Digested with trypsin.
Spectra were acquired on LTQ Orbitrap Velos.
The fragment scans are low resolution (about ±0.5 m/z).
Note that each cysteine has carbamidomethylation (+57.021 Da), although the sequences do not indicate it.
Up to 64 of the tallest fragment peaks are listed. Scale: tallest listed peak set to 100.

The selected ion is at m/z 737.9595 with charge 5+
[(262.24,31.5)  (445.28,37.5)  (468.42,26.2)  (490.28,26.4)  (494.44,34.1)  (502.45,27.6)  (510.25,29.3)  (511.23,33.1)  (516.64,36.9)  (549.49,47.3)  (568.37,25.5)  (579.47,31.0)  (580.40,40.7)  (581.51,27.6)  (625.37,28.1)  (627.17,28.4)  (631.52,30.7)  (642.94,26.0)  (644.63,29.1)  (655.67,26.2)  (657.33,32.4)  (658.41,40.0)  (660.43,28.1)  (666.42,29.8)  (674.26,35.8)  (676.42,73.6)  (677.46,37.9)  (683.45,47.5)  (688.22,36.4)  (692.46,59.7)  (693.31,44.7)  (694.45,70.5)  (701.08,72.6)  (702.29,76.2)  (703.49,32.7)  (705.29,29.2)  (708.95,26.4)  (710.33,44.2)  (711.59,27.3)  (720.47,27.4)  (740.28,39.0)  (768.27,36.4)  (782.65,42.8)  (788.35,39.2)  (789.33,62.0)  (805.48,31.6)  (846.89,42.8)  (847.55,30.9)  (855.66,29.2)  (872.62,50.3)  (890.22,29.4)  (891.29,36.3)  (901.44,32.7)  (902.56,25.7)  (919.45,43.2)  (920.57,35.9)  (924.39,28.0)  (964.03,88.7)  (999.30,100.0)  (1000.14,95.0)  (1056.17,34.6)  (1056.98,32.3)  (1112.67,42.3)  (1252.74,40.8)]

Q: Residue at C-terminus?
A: Lysine, K.

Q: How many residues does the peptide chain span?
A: It contains 31 residues.

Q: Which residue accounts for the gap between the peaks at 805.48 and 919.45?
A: The difference is 113.97, which corresponds to asparagine (N), residue mass 114.04.

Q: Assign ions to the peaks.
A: 627.17 y5, 644.63 y10^2, 890.22 y14^2, 642.94 y15^3, 999.30 y16^2, 666.42 y16^3, 262.24 b2, 490.28 b4, 676.42 b6, 805.48 b7, 919.45 b8, 677.46 b6 isotope

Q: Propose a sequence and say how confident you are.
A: FNDLGEENFQGLVLIAFSQYLQQCPFDEHVK
Confidence: secure, 99%

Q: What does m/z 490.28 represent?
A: The peak at m/z 490.28 is assigned to b4, which represents the first 4 residues (FNDL), charge 1+.